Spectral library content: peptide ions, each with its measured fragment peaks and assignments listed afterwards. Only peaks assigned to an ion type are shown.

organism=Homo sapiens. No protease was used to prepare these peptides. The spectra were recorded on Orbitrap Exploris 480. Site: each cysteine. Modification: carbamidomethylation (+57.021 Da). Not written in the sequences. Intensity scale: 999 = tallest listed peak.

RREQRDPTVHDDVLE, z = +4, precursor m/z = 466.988
802.901 = 37 b13++
753.365 = 60 b12++
744.854 = 19 b12-NH3++
695.855 = 16 b11++
665.290 = 33 internal PTVHDD
573.299 = 37 b14+++
569.804 = 18 b9++
535.602 = 287 b13+++
520.272 = 14 b8++
502.579 = 999 b12+++
464.235 = 74 b11+++
426.227 = 23 b10+++ iso1
425.894 = 22 b10+++
421.223 = 78 b6++
281.151 = 27 b6+++
261.145 = 73 y2
201.124 = 20 internal TV
173.129 = 17 internal TV-CO
148.061 = 223 y1
130.050 = 79 y1-H2O
110.071 = 42 imm(H)
102.055 = 59 imm(E)
Posterior probability: 99%

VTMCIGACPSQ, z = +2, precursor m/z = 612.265
893.369 = 97 b8
733.342 = 119 b7
732.339 = 81 y7
715.326 = 80 b7-H2O
619.253 = 96 y6
605.283 = 83 b5
587.267 = 46 b5-H2O
577.284 = 51 a5
506.211 = 47 internal TMCI
491.192 = 400 y4
473.185 = 67 y4-H2O
402.184 = 76 internal CIGA
393.127 = 47 internal TMC
345.123 = 73 internal CPS
331.162 = 999 y3
313.151 = 130 y3-H2O
292.079 = 69 internal MC
289.097 = 85 internal GAC
234.109 = 290 y2
217.082 = 53 y2-NH3
201.124 = 129 b2
185.093 = 113 internal PS
183.114 = 49 b2-H2O
173.129 = 85 a2
157.098 = 91 internal PS-CO
147.077 = 580 y1
133.043 = 178 imm(C(cam))
130.050 = 261 y1-NH3
104.053 = 124 imm(M)
101.071 = 60 imm(Q)
Posterior probability: 99%

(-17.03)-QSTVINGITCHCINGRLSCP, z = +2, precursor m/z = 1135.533
1758.800 = 204 y15
1644.755 = 155 y14
1474.645 = 530 y12
1467.685 = 136 b13
1373.595 = 235 y11
1213.563 = 303 y10
1194.572 = 110 b11
1127.021 = 999 precursor-NH3++
1126.518 = 353 precursor-H2O++
1078.009 = 769 b19++
1076.504 = 328 y9
997.984 = 231 b18++
936.443 = 349 y16++
916.472 = 165 y8
897.931 = 124 b16++
879.896 = 365 y15++
822.878 = 287 y14++
803.387 = 295 y7
689.343 = 203 y6
683.339 = 426 b7
512.274 = 306 b5
399.189 = 606 b4
381.178 = 123 b4-H2O
371.193 = 261 a4
276.103 = 124 y2
Posterior probability: 99%

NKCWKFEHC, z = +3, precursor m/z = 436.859
906.389 = 162 y6
888.381 = 173 y6-H2O
720.316 = 140 y5
597.764 = 368 y8++
592.220 = 511 y4
589.255 = 139 b4
565.762 = 182 b8++
557.253 = 197 b8-NH3++
533.715 = 543 y7++
445.151 = 118 y3
431.185 = 379 precursor-NH3+++
316.107 = 388 y2
243.146 = 109 b2
226.119 = 174 b2-NH3
179.049 = 999 y1
133.043 = 512 imm(C(cam))
120.081 = 409 imm(F)
110.071 = 692 imm(H)
102.055 = 180 imm(E)
Posterior probability: 99%